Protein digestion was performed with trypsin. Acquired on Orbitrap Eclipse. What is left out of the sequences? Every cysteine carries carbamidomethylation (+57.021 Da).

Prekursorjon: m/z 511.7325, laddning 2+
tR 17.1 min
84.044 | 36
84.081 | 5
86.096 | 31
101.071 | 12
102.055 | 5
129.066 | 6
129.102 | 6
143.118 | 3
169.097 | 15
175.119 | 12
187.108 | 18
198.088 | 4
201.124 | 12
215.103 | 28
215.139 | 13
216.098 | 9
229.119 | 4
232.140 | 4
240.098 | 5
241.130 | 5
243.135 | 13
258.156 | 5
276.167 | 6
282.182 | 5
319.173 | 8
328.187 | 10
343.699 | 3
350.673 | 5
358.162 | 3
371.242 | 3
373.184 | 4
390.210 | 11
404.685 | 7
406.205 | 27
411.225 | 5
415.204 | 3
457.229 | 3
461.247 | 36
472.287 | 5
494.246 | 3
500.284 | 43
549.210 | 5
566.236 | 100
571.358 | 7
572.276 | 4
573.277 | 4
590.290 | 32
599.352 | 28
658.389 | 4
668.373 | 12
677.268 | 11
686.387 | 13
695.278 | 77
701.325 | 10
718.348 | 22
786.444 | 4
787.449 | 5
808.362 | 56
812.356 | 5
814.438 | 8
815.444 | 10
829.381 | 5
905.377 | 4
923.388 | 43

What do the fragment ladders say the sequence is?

The precursor sits at m/z 511.7325 with charge 2+, so the neutral mass is 1021.450 Da.

Start at 19.018 (water plus a proton) and follow the y series from the C-terminus:
y1 175.119: +156.101 = R
y2 232.140: +57.021 = G
y3 319.173: +87.033 = S
y4 406.205: +87.032 = S
y5 566.236: +160.031 = C(+57.02)
y6 695.278: +129.042 = E
y7 808.362: +113.084 = L/I
y8 923.388: +115.026 = D
Beyond the last y ion, up to the whole peptide (MH+): 99.07 = V

b ladder, starting at 1.007 for a proton, read from the N-terminus:
b2 215.103: +214.096 = a gap (could be D + V, in either order)
b3 328.187: +113.084 = L/I
b4 457.229: +129.042 = E

The peptide assignment is VDLECSSGR, for which the calculated mass is 1021.450 Da. The ladders do not distinguish L from I.

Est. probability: 0.99
Peak identities:
- immonium E-H2O, 84.044
- immonium L/I, 86.096
- immonium E, 102.055
- y1, 175.119
- a2, 187.108
- internal DL-CO, 201.124
- b2, 215.103
- internal LE-CO, 215.139
- internal DL, 229.119
- y2, 232.140
- internal LE, 243.135
- y3, 319.173
- b3, 328.187
- internal DLE, 358.162
- y7²⁺, 404.685
- y4, 406.205
- b4, 457.229
- y5-NH3, 549.210
- y5, 566.236
- y6-H2O, 677.268
- y6, 695.278
- y7, 808.362
- y8-H2O, 905.377
- y8, 923.388
Looks chimeric with: TRLEVSQQEANTR (3+, m/z 511.27): b2 258.156, y2 276.167, b3 371.242, y3 390.210, y4 461.247, b4 500.284, y5 590.290, b5 599.352, b6 686.387, y6 718.348, b7 814.438